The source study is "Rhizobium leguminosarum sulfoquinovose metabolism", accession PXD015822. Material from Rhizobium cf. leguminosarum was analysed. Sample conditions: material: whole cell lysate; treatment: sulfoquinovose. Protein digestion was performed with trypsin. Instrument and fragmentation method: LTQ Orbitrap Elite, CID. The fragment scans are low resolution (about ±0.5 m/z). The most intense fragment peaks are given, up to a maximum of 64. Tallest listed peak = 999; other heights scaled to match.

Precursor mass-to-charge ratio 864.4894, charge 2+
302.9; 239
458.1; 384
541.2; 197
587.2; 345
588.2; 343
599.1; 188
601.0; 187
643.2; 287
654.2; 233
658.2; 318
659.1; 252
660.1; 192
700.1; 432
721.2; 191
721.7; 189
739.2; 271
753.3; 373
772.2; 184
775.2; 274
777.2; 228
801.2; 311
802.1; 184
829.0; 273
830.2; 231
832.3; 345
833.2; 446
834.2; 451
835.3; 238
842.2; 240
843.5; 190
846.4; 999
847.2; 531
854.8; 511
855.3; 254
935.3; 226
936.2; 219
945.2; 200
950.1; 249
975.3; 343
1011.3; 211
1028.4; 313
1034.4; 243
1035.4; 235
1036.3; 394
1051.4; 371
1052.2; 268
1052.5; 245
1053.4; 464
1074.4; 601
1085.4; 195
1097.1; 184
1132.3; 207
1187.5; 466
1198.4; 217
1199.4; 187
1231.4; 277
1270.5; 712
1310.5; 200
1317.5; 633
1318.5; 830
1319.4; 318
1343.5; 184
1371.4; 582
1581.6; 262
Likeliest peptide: GEVVGVIVQFGGQTPLK - 99%
Theoretical neutral mass: 1726.9618 Da; Intensity explained: 31%; Bond coverage: 10 of 16; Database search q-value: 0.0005; Neutral mass: 1726.964 Da; Residues whose order the peaks leave open: G1-V3, G5-V6, Q9-F10, G12-Q13, P15-L16
Peak identities:
302.9; 239 ?
458.1; 384 y4
541.2; 197 b6
587.2; 345 ?
588.2; 343 ?
599.1; 188 ?
601.0; 187 ?
643.2; 287 y6
654.2; 233 b7
658.2; 318 ?
659.1; 252 ?
660.1; 192 ?
700.1; 432 y7
721.2; 191 ?
721.7; 189 y14^2
739.2; 271 ?
753.3; 373 b8
772.2; 184 ?
775.2; 274 ?
777.2; 228 ?
801.2; 311 ?
802.1; 184 ?
829.0; 273 ?
830.2; 231 y8-17
832.3; 345 ?
833.2; 446 ?
834.2; 451 ?
835.3; 238 ?
842.2; 240 ?
843.5; 190 ?
846.4; 999 ?
847.2; 531 ?
854.8; 511 ?
855.3; 254 p-18^2
935.3; 226 ?
936.2; 219 ?
945.2; 200 ?
950.1; 249 ?
975.3; 343 y9
1011.3; 211 b10-17
1028.4; 313 b10
1034.4; 243 ?
1035.4; 235 ?
1036.3; 394 ?
1051.4; 371 ?
1052.2; 268 ?
1052.5; 245 ?
1053.4; 464 ?
1074.4; 601 y10
1085.4; 195 b11
1097.1; 184 ?
1132.3; 207 ?
1187.5; 466 y11
1198.4; 217 ?
1199.4; 187 ?
1231.4; 277 ?
1270.5; 712 b13
1310.5; 200 ?
1317.5; 633 ?
1318.5; 830 ?
1319.4; 318 ?
1343.5; 184 y13
1371.4; 582 b14
1581.6; 262 b16